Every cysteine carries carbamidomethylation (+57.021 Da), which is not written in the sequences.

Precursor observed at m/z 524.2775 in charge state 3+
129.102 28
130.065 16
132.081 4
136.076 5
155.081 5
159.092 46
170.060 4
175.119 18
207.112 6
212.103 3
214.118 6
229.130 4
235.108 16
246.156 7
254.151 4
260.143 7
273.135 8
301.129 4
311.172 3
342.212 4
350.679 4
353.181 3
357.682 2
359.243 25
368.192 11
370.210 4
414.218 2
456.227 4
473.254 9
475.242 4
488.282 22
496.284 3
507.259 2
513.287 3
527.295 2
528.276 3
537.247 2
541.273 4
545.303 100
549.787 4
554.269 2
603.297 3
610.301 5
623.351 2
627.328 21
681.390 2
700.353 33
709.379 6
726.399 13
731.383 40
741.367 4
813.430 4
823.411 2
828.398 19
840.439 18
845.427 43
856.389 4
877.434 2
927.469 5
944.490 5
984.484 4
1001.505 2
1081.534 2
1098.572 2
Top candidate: MKVNPGVNWGELAR
Estimated confidence: 95%
Elemental formula: C69H111N21O19S; Theoretical neutral mass: 1569.8086 Da; Error: +1.3 ppm; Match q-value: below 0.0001; Source protein: 26S proteasome regulatory subunit 6A (SMACR_07333, A0A8S8ZH55); Location: 394-407; Protein's organism: Sordaria macrospora; Measured neutral mass: 1569.811 Da
Fragment assignments: 155.08 = internal-PG; 159.09 = immonium W; 175.12 = y1; 212.10 = internal-NP; 214.12 = internal-VN; 229.13 = y2-NH3; 246.16 = y2; 254.15 = internal-PGV; 260.14 = b2; 273.14 = internal-NW-CO; 301.13 = internal-NW; 311.17 = internal-VNP; 342.21 = y3-NH3; 357.68 = y6-NH3++; 359.24 = y3; 368.19 = internal-VNPG; 456.23 = b4-NH3; 473.25 = b4; 488.28 = y4; 527.30 = y5-H2O; 528.28 = y5-NH3; 541.27 = y10-NH3++; 545.30 = y5; 549.79 = y10++; 554.27 = internal-PGVNW; 610.30 = b6-NH3; 627.33 = b6; 726.40 = b7; 731.38 = y6; 823.41 = b8-NH3; 828.40 = y7-NH3; 840.44 = b8; 845.43 = y7; 927.47 = y8-NH3; 944.49 = y8; 984.48 = y9-NH3; 1081.53 = y10-NH3; 1098.57 = y10

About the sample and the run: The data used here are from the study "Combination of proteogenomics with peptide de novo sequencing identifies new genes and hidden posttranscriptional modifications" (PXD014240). Species sampled: Sordaria macrospora. Sample conditions: strain: R19027 (wild type); genotype: wild type; genome: PRJNA391581; material: mycelium; time: 7 days; medium: BMM liquid medium; method: trypsin digestion, pH 8. Proteolytic enzyme: trypsin.